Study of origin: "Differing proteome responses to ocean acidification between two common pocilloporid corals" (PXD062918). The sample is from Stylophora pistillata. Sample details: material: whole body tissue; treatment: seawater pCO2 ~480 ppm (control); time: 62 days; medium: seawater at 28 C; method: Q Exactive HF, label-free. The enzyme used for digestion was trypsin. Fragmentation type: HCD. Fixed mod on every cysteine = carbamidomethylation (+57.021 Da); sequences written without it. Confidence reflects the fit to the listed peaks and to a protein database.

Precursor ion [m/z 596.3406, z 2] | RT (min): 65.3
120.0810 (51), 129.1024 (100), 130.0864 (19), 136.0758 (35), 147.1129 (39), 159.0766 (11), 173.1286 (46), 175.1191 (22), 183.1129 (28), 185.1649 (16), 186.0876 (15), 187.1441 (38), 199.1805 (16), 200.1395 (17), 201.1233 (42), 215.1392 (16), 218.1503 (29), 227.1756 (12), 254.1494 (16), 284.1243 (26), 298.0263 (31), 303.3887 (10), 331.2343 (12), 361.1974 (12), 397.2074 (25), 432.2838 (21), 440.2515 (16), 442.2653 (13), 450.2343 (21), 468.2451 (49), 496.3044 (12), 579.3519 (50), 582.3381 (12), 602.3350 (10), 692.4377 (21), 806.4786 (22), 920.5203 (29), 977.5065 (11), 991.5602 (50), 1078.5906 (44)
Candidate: LSANNIFTIAK
Chance of being right: 99%
PTMs: none
Precursor error: +0.6 ppm
Intensity explained: 67%
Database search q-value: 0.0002
Protein: AP complex subunit beta (AP1B1, A0A2B4SRE9)
Location: 875-885
Taxon: Stylophora pistillata
Precursor neutral mass: 1190.667 Da
Order taken from the database: none
Interpreted peaks:
| m/z | ion |
|---|---|
| 120.08 | immonium F |
| 129.10 | y1-18 |
| 130.09 | y1-17 |
| 147.11 | y1 |
| 159.08 | int. SA |
| 173.13 | a2 |
| 183.11 | b2-18 |
| 186.09 | int. AN |
| 187.14 | int. TI-28 |
| 200.14 | y2-18 |
| 201.12 | b2 |
| 215.14 | int. TI |
| 218.15 | y2 |
| 254.15 | b3-18 |
| 331.23 | y3 |
| 432.28 | y4 |
| 579.35 | y5 |
| 692.44 | y6 |
| 806.48 | y7 |
| 920.52 | y8 |
| 991.56 | y9 |
| 1078.59 | y10 |